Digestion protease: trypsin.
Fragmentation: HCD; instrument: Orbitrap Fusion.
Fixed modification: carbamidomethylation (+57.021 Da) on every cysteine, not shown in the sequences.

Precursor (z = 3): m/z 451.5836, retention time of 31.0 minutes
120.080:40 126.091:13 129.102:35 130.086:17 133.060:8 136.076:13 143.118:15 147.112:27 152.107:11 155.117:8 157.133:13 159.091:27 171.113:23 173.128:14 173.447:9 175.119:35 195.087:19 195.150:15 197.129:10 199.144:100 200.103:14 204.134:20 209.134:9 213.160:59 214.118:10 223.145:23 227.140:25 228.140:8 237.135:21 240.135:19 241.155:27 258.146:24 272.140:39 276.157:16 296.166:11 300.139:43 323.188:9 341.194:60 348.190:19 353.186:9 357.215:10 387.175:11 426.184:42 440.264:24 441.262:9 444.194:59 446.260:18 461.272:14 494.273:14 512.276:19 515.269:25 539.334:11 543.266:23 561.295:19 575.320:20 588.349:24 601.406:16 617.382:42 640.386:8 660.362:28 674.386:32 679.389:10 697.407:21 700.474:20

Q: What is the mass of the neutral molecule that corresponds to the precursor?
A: M = (m/z − 1.00728) × 3 = 1351.729 Da.

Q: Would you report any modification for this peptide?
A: Yep: an acetaldehyde adduct on the N-terminus.

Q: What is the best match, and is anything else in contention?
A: [Delta:H(2)C(2)]-LCSGVLGTVVHGK
Assignment confidence: 90%
Lower-ranked matches: none

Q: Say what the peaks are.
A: 147.11 is y1+, 204.13 is y2+, 341.19 is y3+, 440.26 is y4+, 539.33 is y5+, 640.39 is y6+, 697.41 is y7+, 300.14 is b2+, 387.18 is b3+, 444.19 is b4+, 543.27 is b5+, 575.32 is b11++, 129.10 is y1-H2O+, 130.09 is y1-NH3+, 323.19 is y3-H2O+, 679.39 is y7-H2O+, 426.18 is b4-H2O+, 272.14 is a2+, 515.27 is a5+, 240.14 is internal GTV-H2O, 258.15 is internal GTV, 357.22 is internal SGVL

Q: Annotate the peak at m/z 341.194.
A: The peak at m/z 341.194 comes from y3+, that is, the last 3 residues (HGK), charge 1+.

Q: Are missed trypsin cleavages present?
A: None.